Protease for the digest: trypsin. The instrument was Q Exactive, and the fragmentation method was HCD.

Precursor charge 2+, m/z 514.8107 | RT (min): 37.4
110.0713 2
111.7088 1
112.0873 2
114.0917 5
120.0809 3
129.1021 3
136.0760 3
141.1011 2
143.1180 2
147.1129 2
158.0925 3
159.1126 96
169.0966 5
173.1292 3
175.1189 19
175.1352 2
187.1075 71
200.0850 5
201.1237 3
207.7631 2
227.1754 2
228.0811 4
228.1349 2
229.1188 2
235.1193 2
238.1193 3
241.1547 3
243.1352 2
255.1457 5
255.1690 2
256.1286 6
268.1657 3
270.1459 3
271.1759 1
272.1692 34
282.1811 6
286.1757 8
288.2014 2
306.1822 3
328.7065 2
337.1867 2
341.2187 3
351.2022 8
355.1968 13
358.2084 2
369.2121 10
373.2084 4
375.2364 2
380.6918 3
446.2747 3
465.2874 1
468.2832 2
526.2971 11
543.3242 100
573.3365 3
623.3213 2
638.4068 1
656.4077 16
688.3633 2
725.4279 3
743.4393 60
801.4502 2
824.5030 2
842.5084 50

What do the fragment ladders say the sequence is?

A neutral mass of 1027.607 Da follows from the precursor at m/z 514.8107 with charge 2+.

The y ladder begins at 19.018 (water plus a proton) and is read from the C-terminus:
y1 175.1189: +156.1011 = R
y2 288.2014: +113.0825 = L/I
y3 375.2364: +87.0350 = S
y4 446.2747: +71.0383 = A
y5 543.3242: +97.0495 = P
y6 656.4077: +113.0835 = L/I
y7 743.4393: +87.0316 = S
y8 842.5084: +99.0691 = V
MH+ minus the last y ion: 186.11 = a gap that fits S + V (order open)

b ladder, read from the N-terminal end, beginning with a proton (1.007):
b2 187.1075: +186.1002 = a gap that fits S + V (order open)
b3 286.1757: +99.0682 = V
b4 373.2084: +87.0327 = S

Partial sequence: <186.1002>VSLPASLR. I and L are not distinguished.

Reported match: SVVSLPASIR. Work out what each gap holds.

Gap 186.1002 -> SV (186.100)
Total: 1027.603 Da calculated, 1027.607 Da from the precursor.

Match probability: 99%
Ion assignments: [(175.1189, "y1"), (288.2014, "y2"), (375.2364, "y3"), (446.2747, "y4"), (543.3242, "y5"), (272.1692, "y5^2"), (656.4077, "y6"), (328.7065, "y6^2"), (743.4393, "y7"), (842.5084, "y8"), (187.1075, "b2"), (286.1757, "b3"), (373.2084, "b4"), (158.0925, "y1-NH3"), (271.1759, "y2-NH3"), (358.2084, "y3-NH3"), (526.2971, "y5-NH3"), (725.4279, "y7-H2O"), (824.5030, "y8-H2O"), (169.0966, "b2-H2O"), (268.1657, "b3-H2O"), (355.1968, "b4-H2O"), (468.2832, "b5-H2O"), (159.1126, "a2"), (173.1292, "internal SL-CO"), (201.1237, "internal SL"), (238.1193, "internal PAS-H2O"), (256.1286, "internal PAS"), (282.1811, "internal LPA"), (369.2121, "internal SLPA"), (112.0873, "immonium R-NH3")]